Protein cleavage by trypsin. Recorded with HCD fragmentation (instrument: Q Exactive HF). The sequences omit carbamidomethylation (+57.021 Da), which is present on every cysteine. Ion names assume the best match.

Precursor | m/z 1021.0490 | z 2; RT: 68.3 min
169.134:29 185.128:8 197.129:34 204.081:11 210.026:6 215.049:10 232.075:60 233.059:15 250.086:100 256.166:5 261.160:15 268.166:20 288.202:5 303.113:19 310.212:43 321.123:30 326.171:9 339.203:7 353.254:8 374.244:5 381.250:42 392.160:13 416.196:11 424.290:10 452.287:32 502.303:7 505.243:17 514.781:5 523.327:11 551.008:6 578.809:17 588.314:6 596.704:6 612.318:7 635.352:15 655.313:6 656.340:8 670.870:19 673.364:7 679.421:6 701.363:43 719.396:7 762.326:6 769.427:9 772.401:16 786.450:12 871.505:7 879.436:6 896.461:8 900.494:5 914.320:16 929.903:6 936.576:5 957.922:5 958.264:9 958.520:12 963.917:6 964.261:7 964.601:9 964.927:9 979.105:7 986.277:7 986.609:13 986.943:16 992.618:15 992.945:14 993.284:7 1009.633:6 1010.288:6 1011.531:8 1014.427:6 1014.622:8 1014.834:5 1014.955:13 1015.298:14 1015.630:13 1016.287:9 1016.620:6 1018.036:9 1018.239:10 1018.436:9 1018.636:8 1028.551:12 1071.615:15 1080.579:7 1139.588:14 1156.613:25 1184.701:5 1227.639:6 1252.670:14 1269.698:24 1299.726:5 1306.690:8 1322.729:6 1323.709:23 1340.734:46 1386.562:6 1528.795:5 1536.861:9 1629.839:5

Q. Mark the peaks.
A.
- 250.086: y(2) +CA
- 321.123: y(3) +A
- 392.160: y(4) +A
- 505.243: y(5) +L
- 701.363: y(7) +PV
- 772.401: y(8) +A
- 261.160: b(2) +LF
- 374.244: b(3) +L
- 502.303: b(5) +GA
- 673.364: b(7) +GN
- 786.450: b(8) +L
- 900.494: b(9) +N
- 1028.551: b(10) +Q
- 1156.613: b(11) +Q
- 1269.698: b(12) +I
- 1340.734: b(13) +A
- 1536.861: b(15) +PV
- 232.075: y(2)-H2O
- 303.113: y(3)-H2O
- 656.340: b(7)-NH3
- 769.427: b(8)-NH3
- 1011.531: b(10)-NH3
- 1139.588: b(11)-NH3
- 1252.670: b(12)-NH3
- 1322.729: b(13)-H2O
- 1323.709: b(13)-NH3
- 256.166: int(LAA)
- 268.166: int(APV)
- 310.212: int(PVL)
- 381.250: int(IAPV)
- 416.196: int(LAAC)
- 452.287: int(PVLAA)
- 612.318: int(PVLAAC)

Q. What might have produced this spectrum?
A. LFLGAGNLNQQIAPVLAACA (0.99)

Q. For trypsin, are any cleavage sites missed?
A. No site was missed.

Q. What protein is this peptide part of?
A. UDP-N-acetylmuramate--L-alanine ligase (murC, P74528), residues 486 to 505.